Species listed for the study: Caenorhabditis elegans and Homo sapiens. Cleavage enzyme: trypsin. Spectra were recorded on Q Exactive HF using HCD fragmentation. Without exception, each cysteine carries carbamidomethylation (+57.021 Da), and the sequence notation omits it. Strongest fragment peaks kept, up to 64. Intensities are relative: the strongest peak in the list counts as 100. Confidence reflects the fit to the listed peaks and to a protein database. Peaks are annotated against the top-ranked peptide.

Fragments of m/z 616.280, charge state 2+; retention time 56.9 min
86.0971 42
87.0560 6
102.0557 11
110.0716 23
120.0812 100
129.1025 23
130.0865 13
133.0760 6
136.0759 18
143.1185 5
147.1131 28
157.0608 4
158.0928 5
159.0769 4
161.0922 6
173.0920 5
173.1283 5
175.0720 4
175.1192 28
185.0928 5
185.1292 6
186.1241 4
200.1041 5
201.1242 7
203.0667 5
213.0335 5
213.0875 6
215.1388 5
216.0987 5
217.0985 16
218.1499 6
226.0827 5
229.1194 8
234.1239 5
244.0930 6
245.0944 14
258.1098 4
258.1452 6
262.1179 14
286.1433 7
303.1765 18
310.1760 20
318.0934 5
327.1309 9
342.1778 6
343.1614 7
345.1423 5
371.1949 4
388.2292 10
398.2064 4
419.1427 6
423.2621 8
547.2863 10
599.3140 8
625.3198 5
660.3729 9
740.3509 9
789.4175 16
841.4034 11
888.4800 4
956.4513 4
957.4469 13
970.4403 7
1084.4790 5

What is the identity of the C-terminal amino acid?
Lysine, symbol K.

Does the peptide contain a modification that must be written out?
No, nothing to report.

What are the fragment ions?
y1 = 147.11, y2 = 310.18, y3 = 423.26, y5 = 625.32, y6 = 740.35, y7 = 841.40, y8 = 970.44, y9 = 1084.48, b2 = 262.12, y1-18 = 129.10, y1-17 = 130.09, b2-17 = 245.09, a2 = 234.12, int(DS-28) = 175.07, int(DI-28) = 201.12, int(DS) = 203.07, int(NE-28) = 216.10, int(NE-18) = 226.08, int(DI) = 229.12, int(NE) = 244.09, int(DSD) = 318.09, int(NET-18) = 327.13, int(NET) = 345.14, int(TDSD) = 419.14, imm. L/I = 86.10, imm. N = 87.06, imm. E = 102.06, imm. F = 120.08, imm. Y = 136.08

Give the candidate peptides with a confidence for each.
FNETDSDIYK
ID confidence: secure, 99%

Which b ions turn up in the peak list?
b2.

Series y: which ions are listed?
y1, y2, y3, y5, y6, y7, y8 and y9.